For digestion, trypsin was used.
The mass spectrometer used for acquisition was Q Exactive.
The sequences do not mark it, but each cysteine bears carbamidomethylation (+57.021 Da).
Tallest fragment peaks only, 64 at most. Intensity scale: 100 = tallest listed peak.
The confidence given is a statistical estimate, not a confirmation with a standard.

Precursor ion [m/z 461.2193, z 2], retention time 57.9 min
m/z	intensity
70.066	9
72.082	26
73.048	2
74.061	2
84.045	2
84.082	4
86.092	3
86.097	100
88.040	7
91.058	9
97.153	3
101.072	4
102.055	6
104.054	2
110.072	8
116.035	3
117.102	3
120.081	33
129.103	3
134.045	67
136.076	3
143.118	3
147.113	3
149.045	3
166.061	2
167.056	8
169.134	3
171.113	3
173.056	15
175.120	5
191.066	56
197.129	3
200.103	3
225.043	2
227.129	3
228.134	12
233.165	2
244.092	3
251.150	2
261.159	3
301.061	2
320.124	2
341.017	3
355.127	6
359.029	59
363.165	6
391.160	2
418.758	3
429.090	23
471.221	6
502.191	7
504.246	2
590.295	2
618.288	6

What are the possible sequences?
VQAGDFLGD
Estimated probability: 0.98
Also possible: none found

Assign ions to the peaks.
- L/I immonium, 86.097
- y1, 134.045
- y2, 191.066
- F immonium, 120.081
- V immonium, 72.082
- y2-H2O, 173.056
- b2, 228.134
- D immonium, 88.040
- b5, 471.221
- b6, 618.288
- Q immonium, 101.072
- internal AGD, 244.092
- y1-H2O, 116.035
- internal LG, 171.113
- internal FL, 261.159
- internal QA, 200.103
- internal LG-CO, 143.118
- internal AGDF, 391.160
- internal FL-CO, 233.165
- a6, 590.295
- Q-NH3 immonium, 84.045
- internal GDF, 320.124

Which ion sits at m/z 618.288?
The peak at m/z 618.288 belongs to b6, i.e. the first 6 residues (VQAGDF), charge 1+.

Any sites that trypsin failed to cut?
None were missed.

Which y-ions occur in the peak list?
y1 and y2.